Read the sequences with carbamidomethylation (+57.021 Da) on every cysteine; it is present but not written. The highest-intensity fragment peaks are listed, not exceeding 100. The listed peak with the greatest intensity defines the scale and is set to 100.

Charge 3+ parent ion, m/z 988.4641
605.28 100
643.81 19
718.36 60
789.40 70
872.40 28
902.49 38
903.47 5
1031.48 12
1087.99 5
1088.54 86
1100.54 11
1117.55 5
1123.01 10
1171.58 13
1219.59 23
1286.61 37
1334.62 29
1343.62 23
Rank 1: GDKVQRGDIMADGPSTDMGELALGQNMR at M+1
P(correct): 90%
Monoisotopic mass: 2961.3743 Da
Intensity explained: 95%
Backbone bonds with an ion: 11 of 27
Measured neutral mass: 2962.370 Da (M+1 peak)
Order taken from the database: G1-M10, P14-T16, G19-E20, G24-R28
Peak annotations: [(605.28, "y5"), (643.81, "b12^2+"), (718.36, "y6"), (789.40, "y7"), (872.40, "b17^2+"), (902.49, "y8"), (1088.54, "y10"), (1100.54, "b10"), (1123.01, "b22^2+"), (1171.58, "b11"), (1219.59, "y11"), (1286.61, "b12"), (1334.62, "y12"), (1343.62, "b13")]

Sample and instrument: The material is from Pseudomonas putida KT2440. The sample: strain: PaW85 (KT2440 isogenic); material: whole cells; genotype: rluA deletion; medium: M9 glucose + casamino acids; time: mid-log phase. Digestion protease: trypsin. Instrument = LTQ Orbitrap XL.